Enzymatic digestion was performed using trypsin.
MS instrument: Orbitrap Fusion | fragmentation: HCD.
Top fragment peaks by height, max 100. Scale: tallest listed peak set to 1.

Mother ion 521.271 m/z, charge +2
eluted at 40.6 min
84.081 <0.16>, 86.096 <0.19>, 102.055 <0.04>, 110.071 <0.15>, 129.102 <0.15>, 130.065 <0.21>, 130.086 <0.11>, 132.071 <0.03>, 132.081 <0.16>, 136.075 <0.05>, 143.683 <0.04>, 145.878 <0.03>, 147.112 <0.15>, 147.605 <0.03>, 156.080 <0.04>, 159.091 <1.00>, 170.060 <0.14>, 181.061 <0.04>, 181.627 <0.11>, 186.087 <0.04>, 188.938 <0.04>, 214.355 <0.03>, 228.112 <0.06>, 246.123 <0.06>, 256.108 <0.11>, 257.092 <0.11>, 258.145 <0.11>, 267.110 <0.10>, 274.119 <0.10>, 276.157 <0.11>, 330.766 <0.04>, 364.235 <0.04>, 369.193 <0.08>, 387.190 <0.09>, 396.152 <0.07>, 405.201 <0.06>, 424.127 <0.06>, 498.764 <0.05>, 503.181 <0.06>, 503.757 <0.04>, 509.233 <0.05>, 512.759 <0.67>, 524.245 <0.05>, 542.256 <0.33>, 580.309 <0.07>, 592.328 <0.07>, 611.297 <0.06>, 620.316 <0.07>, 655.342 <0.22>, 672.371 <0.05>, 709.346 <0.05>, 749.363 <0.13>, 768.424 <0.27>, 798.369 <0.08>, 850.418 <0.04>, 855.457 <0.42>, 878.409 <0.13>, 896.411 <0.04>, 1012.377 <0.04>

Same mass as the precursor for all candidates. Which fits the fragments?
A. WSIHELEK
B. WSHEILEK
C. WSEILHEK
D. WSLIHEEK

Option D.

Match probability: 99%
Peak identities: {"147.112": "y1", "276.157": "y2", "405.201": "y3", "542.256": "y4", "655.342": "y5", "768.424": "y6", "855.457": "y7", "274.119": "b2", "129.102": "y1-H2O", "130.086": "y1-NH3", "258.145": "y2-H2O", "387.190": "y3-H2O", "524.245": "y4-H2O", "256.108": "b2-H2O", "369.193": "b3-H2O", "246.123": "a2", "512.759": "precursor-NH3^2", "267.110": "internal HE", "364.235": "internal LIH", "396.152": "internal HEE", "509.233": "internal IHEE", "84.081": "K-NH3 immonium", "86.096": "L/I immonium", "102.055": "E immonium", "110.071": "H immonium", "159.091": "W immonium"}